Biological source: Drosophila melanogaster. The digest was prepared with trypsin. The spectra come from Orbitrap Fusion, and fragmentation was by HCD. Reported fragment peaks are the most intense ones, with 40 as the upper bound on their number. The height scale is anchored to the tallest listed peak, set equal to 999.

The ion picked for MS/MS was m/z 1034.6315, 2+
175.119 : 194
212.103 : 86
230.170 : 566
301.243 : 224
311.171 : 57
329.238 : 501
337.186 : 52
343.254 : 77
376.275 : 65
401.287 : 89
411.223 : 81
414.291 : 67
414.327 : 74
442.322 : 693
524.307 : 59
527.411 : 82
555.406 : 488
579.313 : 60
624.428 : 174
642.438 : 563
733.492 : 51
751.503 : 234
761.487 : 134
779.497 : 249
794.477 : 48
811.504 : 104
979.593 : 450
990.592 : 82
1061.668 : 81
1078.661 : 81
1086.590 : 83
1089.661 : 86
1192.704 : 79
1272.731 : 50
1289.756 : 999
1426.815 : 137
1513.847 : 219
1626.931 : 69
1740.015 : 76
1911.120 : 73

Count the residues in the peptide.
Its length is 17 residues.

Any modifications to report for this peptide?
Yes, the peptide carries a TMT 6/10/11-plex tag on the N-terminus.

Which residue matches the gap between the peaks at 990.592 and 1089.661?
Between the peaks lies a gap of 99.069, matching valine (V), for which the residue mass is 99.068.

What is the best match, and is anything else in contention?
[+229.1629]-VLISHPNVPAPALELLR
Posterior probability: 99%

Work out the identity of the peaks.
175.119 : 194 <y1>
212.103 : 86 <int PN>
230.170 : 566 <intact tag>
301.243 : 224 <a1>
311.171 : 57 <int PNV>
329.238 : 501 <b1>
337.186 : 52 <int PAPA>
343.254 : 77 <?>
376.275 : 65 <?>
401.287 : 89 <y3>
411.223 : 81 <int PALE>
414.291 : 67 <?>
414.327 : 74 <a2>
442.322 : 693 <b2>
524.307 : 59 <int PALEL>
527.411 : 82 <a3>
555.406 : 488 <b3>
579.313 : 60 <int PAPALE>
624.428 : 174 <b4-H2O>
642.438 : 563 <b4>
733.492 : 51 <?>
751.503 : 234 <a5>
761.487 : 134 <b5-H2O>
779.497 : 249 <b5>
794.477 : 48 <y7-NH3>
811.504 : 104 <y7>
979.593 : 450 <y9>
990.592 : 82 <b7>
1061.668 : 81 <a8>
1078.661 : 81 <y10>
1086.590 : 83 <?>
1089.661 : 86 <b8>
1192.704 : 79 <y11>
1272.731 : 50 <y12-NH3>
1289.756 : 999 <y12>
1426.815 : 137 <y13>
1513.847 : 219 <y14>
1626.931 : 69 <y15>
1740.015 : 76 <y16>
1911.120 : 73 <?>

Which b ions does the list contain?
b1, b2, b3, b4, b5, b7 and b8.